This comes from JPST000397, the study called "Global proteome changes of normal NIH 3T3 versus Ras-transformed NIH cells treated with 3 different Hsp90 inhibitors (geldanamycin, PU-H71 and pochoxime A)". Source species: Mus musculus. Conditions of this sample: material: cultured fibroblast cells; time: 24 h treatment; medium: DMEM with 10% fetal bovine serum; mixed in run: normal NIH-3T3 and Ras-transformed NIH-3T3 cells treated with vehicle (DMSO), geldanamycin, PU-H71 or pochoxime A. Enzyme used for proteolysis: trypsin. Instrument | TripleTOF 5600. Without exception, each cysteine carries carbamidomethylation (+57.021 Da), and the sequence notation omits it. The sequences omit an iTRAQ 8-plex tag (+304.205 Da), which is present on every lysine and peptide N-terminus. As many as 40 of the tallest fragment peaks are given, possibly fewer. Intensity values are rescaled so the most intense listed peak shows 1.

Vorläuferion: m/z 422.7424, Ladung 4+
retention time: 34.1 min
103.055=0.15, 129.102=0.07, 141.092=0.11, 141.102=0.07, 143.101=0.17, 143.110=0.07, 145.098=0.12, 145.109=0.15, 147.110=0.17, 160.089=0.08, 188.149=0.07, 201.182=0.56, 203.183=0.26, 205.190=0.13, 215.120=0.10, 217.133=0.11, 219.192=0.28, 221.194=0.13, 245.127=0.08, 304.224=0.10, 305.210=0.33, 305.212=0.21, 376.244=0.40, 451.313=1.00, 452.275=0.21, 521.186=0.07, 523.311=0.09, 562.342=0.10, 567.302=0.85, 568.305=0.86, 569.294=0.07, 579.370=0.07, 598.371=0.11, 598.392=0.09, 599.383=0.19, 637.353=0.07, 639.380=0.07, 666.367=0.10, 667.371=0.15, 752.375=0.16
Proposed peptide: AFNDPFIQK
Estimated confidence: 99%
PTMs: only the fixed ones
Formula: C65[13C]14H122N18[15N]2O20
Monoisotopic mass: 1686.9555 Da
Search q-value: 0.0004
From protein: Heat shock protein 105 kDa (Hsph1, Q61699)
Position in protein: 74-82
Observed mass: 1686.940 Da
Stretches of unproven order: P5-I7
Assignments:
103.055=0.15 (?), 129.102=0.07 (?), 141.092=0.11 (?), 141.102=0.07 (?), 143.101=0.17 (?), 143.110=0.07 (?), 145.098=0.12 (?), 145.109=0.15 (?), 147.110=0.17 (?), 160.089=0.08 (?), 188.149=0.07 (?), 201.182=0.56 (?), 203.183=0.26 (?), 205.190=0.13 (?), 215.120=0.10 (?), 217.133=0.11 (?), 219.192=0.28 (?), 221.194=0.13 (?), 245.127=0.08 (?), 304.224=0.10 (?), 305.210=0.33 (tag ion), 305.212=0.21 (?), 376.244=0.40 (b1), 451.313=1.00 (y1), 452.275=0.21 (?), 521.186=0.07 (?), 523.311=0.09 (b2), 562.342=0.10 (y2-NH3), 567.302=0.85 (?), 568.305=0.86 (?), 569.294=0.07 (?), 579.370=0.07 (y2), 598.371=0.11 (?), 598.392=0.09 (?), 599.383=0.19 (?), 637.353=0.07 (b3), 639.380=0.07 (?), 666.367=0.10 (?), 667.371=0.15 (?), 752.375=0.16 (b4)